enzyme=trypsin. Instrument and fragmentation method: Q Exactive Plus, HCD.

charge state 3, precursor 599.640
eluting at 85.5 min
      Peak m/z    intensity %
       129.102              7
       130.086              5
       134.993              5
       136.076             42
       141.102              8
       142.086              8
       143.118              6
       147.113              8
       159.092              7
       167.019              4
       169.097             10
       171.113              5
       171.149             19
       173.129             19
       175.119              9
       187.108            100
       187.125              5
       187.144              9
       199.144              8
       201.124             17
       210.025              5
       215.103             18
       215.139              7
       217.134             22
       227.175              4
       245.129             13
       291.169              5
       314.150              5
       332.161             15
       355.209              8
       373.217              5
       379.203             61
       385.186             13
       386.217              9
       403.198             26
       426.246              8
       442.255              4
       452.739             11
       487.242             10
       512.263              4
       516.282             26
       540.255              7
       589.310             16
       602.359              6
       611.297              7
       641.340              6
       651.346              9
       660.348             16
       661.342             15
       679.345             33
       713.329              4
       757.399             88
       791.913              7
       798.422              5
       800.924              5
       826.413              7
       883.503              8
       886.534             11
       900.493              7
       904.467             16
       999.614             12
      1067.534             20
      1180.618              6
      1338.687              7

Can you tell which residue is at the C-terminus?
That is lysine (K).

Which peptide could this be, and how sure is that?
1. DVPFSAIYFPAYAHAK (prob. 0.99)

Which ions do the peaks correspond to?
187.11 is a2, 757.40 is y7, 379.20 is y7^2, 136.08 is imm(Y), 679.35 is internal PFSAIY, 403.20 is internal PFSA, 516.28 is internal PFSAI, 217.13 is internal PF-CO, 1067.53 is y9, 215.10 is b2, 201.12 is y2-NH3, 589.31 is y5, 904.47 is y8, 660.35 is y6, 332.16 is internal PFS, 245.13 is internal PF, 452.74 is y8^2, 169.10 is internal PA, 141.10 is internal PA-CO, 355.21 is y3, 426.25 is y4, 147.11 is y1, 791.91 is y14^2, 1338.69 is y12, 129.10 is y1-H2O, 540.26 is internal PAYAH, 611.30 is internal PAYAHA, 1180.62 is y10, 130.09 is y1-NH3, 314.15 is internal PFS-H2O

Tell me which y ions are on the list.
y1, y3, y4, y5, y6, y7, y8, y9, y10, y12 and y14.

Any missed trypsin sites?
There are none.